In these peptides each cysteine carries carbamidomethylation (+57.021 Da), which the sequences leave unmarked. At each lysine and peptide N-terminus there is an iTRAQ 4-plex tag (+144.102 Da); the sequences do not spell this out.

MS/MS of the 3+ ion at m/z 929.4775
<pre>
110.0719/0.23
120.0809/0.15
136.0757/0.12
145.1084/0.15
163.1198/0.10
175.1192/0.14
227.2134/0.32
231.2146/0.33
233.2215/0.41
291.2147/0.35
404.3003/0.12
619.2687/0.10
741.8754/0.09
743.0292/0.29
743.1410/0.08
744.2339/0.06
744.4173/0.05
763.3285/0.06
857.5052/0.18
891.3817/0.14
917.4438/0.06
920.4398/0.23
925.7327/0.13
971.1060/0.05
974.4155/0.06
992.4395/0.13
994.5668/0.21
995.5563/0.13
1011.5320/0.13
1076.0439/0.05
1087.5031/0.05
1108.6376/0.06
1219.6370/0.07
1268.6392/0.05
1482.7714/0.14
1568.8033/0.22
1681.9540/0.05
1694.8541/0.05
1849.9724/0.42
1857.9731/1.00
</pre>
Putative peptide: TDEESGQTIISGMGELHLEIIVDR, probability 0.90
Mass error: +6.5 ppm
Intensity explained: 26%
Protein: Elongation factor G (fusA, Q5F5S3)
Organism: Neisseria gonorrhoeae
Observed mass: 2785.411 Da
Stretches of unproven order: T1-E4, S5-G6, S11-L16, E19-D23
Matched peaks: y1 175.12 | y6 744.42 | y7 857.51 | y8 994.57 | y14 1568.80 | b4 619.27 | b6 763.33 | b7 891.38 | b8 992.44 | y20-NH3^2 1076.04 | b8-H2O 974.42 | b9-H2O 1087.50 | imm. H 110.07 | cleaved tag 145.11

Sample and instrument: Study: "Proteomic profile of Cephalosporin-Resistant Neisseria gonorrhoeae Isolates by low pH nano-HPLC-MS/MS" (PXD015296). Taxon: Neisseria gonorrhoeae. Sample conditions: material: cells; medium: GC agar; time: 20 h growth; extract: whole-cell lysate, tryptic peptides; itraq channels: reference strain ATCC 49226 (114) and three cephalosporin-resistant clinical isolates (115, 116, 117). Digestion of the proteins employed trypsin. Spectrometer: Q Exactive.